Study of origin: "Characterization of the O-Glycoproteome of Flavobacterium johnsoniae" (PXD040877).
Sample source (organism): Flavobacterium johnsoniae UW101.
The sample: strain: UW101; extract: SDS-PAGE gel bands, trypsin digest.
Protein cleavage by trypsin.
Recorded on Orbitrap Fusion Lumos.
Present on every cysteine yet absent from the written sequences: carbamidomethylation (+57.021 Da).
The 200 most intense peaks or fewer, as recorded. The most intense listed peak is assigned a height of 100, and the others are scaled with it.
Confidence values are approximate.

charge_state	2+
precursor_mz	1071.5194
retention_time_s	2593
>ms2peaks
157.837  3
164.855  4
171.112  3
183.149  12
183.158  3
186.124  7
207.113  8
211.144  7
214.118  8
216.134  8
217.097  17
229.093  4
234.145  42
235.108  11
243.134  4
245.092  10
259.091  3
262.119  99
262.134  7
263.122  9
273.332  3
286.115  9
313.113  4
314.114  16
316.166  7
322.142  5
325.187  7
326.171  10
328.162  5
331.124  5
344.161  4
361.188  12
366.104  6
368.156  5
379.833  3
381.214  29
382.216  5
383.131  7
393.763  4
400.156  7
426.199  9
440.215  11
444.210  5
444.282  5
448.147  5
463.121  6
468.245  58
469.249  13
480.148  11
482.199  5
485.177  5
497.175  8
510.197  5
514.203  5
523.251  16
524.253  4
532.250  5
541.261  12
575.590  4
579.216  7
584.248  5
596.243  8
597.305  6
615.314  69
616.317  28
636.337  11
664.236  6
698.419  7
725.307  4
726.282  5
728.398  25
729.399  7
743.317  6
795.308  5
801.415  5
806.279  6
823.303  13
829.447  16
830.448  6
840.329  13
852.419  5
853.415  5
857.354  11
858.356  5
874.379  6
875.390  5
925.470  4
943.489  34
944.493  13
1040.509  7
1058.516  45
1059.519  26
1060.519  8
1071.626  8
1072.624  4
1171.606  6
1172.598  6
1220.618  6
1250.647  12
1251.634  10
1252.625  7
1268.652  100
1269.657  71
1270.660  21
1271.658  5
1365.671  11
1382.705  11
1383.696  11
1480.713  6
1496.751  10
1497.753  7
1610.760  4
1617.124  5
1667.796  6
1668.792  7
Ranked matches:
- FNVNGNNNPIDNTIFSFSK (confidence 99%)
PTMs: none; Calculated mass: 2141.0178 Da; Precursor mass error: +3.0 ppm; Bond coverage: 16 of 18; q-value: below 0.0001; Protein: YD repeat protein (Fjoh_0606, A5FMC0); Location: 2540-2558; Neutral mass: 2141.024 Da; Order not fixed by the main ion series: F1-N2, S18-K19
Interpreted peaks:
m/z 183.149: int(PI-28)
m/z 186.124: int(NV-28)
m/z 207.113: int(FS-28)
m/z 211.144: int(PI)
m/z 214.118: int(NV)
m/z 216.134: y2-18
m/z 217.097: int(FS-18)
m/z 229.093: int(NN)
m/z 234.145: y2
m/z 235.108: int(FS)
m/z 245.092: b2-17
m/z 262.119: b2
m/z 263.122: b2 isotope
m/z 286.115: int(NGN)
m/z 313.113: int(DNT-18)
m/z 322.142: int(SFS)
m/z 325.187: int(NPI)
m/z 326.171: int(PID)
m/z 328.162: int(NVN)
m/z 331.124: int(DNT)
m/z 344.161: b3-17
m/z 361.188: b3
m/z 381.214: y3
m/z 382.216: y3 isotope
m/z 400.156: int(NGNN)
m/z 440.215: int(NPID)
m/z 444.210: int(IDNT)
m/z 468.245: y4
m/z 469.249: y4 isotope
m/z 532.250: b5
m/z 541.261: int(PIDNT)
m/z 597.305: y5-18
m/z 615.314: y5
m/z 616.317: y5 isotope
m/z 728.398: y6
m/z 729.399: y6 isotope
m/z 743.317: b7-17
m/z 829.447: y7
m/z 830.448: y7 isotope
m/z 857.354: b8-17
m/z 858.356: b8-17 isotope
m/z 874.379: b8
m/z 875.390: b8 isotope
m/z 925.470: y8-18
m/z 943.489: y8
m/z 944.493: y8 isotope
m/z 1040.509: y9-18
m/z 1058.516: y9
m/z 1059.519: y9 isotope
m/z 1060.519: y9 2nd isotope
m/z 1171.606: y10
m/z 1250.647: y11-18
m/z 1251.634: y11-17
m/z 1268.652: y11
m/z 1269.657: y11 isotope
m/z 1270.660: y11 2nd isotope
m/z 1271.658: y11 3rd isotope
m/z 1365.671: y12-17
m/z 1382.705: y12
m/z 1496.751: y13
m/z 1497.753: y13 isotope
m/z 1667.796: y15
m/z 1668.792: y15 isotope